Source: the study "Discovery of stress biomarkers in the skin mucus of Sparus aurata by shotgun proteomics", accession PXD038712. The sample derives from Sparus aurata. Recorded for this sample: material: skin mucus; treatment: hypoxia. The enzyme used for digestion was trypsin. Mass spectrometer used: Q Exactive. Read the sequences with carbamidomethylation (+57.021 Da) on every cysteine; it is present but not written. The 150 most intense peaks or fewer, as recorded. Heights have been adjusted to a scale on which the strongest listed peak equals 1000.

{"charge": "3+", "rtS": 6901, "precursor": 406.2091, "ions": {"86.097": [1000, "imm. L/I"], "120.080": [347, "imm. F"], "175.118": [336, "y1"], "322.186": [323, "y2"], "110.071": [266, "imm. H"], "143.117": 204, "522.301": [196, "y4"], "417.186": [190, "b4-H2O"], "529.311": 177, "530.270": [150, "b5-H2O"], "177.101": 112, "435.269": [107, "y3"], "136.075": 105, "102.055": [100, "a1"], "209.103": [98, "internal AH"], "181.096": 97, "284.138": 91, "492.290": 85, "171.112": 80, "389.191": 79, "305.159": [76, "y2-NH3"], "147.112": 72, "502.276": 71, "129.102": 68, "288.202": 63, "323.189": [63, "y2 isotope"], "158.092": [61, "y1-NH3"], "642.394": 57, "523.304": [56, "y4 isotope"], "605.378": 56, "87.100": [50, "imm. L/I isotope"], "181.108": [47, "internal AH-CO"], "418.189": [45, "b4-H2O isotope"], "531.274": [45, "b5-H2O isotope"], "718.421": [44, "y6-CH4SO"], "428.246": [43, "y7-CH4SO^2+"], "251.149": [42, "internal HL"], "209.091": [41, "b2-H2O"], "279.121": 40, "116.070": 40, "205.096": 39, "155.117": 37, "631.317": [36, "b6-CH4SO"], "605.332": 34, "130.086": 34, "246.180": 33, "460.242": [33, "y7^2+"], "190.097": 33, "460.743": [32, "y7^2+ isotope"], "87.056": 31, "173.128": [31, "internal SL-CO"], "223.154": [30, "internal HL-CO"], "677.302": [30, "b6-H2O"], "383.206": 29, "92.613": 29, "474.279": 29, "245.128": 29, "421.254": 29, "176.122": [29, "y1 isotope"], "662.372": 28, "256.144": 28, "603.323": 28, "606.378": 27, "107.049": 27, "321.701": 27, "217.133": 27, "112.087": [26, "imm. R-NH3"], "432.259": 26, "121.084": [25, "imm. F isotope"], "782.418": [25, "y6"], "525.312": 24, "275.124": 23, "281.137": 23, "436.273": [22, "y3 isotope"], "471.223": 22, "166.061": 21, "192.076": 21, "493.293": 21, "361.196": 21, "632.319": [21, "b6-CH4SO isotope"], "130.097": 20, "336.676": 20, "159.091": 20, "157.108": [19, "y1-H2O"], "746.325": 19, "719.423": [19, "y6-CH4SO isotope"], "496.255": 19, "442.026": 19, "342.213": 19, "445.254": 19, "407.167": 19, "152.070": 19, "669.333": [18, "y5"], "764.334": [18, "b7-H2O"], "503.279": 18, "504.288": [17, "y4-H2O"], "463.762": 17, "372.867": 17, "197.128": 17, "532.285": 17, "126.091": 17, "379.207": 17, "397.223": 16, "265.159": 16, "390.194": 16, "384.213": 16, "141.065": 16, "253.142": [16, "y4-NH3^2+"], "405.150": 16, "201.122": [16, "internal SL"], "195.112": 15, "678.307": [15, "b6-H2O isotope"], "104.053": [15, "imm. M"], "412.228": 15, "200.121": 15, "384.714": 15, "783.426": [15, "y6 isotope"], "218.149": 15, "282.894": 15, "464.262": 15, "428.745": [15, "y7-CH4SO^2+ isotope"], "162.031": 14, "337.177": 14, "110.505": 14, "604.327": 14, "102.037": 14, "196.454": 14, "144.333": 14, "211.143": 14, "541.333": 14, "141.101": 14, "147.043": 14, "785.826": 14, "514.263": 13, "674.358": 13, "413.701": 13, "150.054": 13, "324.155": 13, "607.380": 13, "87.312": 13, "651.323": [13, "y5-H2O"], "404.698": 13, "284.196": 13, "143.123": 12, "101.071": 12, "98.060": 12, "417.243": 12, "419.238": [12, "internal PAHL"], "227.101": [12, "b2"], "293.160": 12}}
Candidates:
* EPAHLM(ox)SLFR [confident]
Mods: oxidation on M6
Matched intensity: 58%
From protein: Gelsolin (GSN, A0A671U3D8)
Position in protein: 536-545
Species: Sparus aurata
Observed mass: 1215.605 Da
Order taken from the database: E1-P2